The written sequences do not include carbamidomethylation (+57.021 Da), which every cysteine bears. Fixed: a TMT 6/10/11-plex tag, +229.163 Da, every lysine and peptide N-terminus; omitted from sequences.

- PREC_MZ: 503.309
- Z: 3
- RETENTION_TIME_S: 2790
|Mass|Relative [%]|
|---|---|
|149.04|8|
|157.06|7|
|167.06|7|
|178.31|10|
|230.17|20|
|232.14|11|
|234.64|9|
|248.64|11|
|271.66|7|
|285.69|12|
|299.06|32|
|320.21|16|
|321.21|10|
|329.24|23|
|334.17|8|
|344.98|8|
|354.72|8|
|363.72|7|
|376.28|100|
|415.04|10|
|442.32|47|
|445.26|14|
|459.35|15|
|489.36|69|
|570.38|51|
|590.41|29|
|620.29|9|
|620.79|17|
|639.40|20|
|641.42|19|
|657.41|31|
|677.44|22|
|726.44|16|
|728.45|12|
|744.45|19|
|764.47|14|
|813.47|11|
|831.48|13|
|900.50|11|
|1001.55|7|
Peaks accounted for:
376.28 y1 +K
489.36 y2 +L
590.41 y3 +T
677.44 y4 +S
764.47 y5 +S
329.24 b1 +V
442.32 b2 +L
570.38 b3 +Q
657.41 b4 +S
744.45 b5 +S
831.48 b6 +S
639.40 b4-H2O
726.44 b5-H2O
813.47 b6-H2O
900.50 b7-H2O
1001.55 b8-H2O
230.17 cleaved tag
Best candidate: VLQSSSSTLK (very high, 99%)
Modified residues: only the fixed ones
Chemical formula: C60[13C]8H120N14[15N]2O21

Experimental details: The material is from Arabidopsis thaliana. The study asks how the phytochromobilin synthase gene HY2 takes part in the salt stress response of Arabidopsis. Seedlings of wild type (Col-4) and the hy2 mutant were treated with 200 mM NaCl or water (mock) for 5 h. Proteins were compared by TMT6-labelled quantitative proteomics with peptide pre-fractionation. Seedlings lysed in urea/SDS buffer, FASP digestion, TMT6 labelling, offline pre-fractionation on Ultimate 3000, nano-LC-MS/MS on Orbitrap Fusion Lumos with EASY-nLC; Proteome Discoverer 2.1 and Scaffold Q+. Conditions of this sample: strain: Col-4; material: seedlings; genotype: wild type; medium: half-strength Murashige and Skoog, 1% sucrose, agar; fraction: 5. Protease: trypsin. The peptide ions were fragmented by HCD; the mass spectrometer was Orbitrap Fusion Lumos.